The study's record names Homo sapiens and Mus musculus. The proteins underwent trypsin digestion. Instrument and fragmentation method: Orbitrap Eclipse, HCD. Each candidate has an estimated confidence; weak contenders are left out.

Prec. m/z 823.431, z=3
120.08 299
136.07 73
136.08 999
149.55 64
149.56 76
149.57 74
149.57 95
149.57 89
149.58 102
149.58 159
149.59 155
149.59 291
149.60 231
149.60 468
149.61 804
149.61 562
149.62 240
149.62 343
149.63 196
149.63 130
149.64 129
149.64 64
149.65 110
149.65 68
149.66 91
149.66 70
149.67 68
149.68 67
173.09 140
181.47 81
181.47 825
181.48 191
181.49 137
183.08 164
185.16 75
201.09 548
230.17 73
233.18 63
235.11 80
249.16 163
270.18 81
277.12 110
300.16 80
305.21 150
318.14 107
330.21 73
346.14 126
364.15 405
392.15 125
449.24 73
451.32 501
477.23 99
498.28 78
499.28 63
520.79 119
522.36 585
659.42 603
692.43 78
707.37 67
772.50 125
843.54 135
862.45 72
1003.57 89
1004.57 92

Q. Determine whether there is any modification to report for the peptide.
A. Yes, it bears carbamidomethylation on C14 and a TMTpro tag on K19.

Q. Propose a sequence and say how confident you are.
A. EAYLVGLFEDTNLC[+57.0215]AIHAK[+304.2071]
Probability: 99%

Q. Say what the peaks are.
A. 120.08: imm(F), 136.08: imm(Y), 173.09: a2, 183.08: b2-H2O, 201.09: b2, 270.18: internal LVG, 305.21: whole tag, 330.21: y3 2+, 346.14: b3-H2O, 364.15: b3, 392.15: internal FED, 449.24: a4, 451.32: y1, 477.23: b4, 522.36: y2, 659.42: y3, 772.50: y4, 843.54: y5, 1003.57: y6, 1004.57: y6 M+1

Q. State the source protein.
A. Histone H3.3 (H3-3A, P84243, Homo sapiens), residues 98 to 116; it is shared, with other genes numbering 9.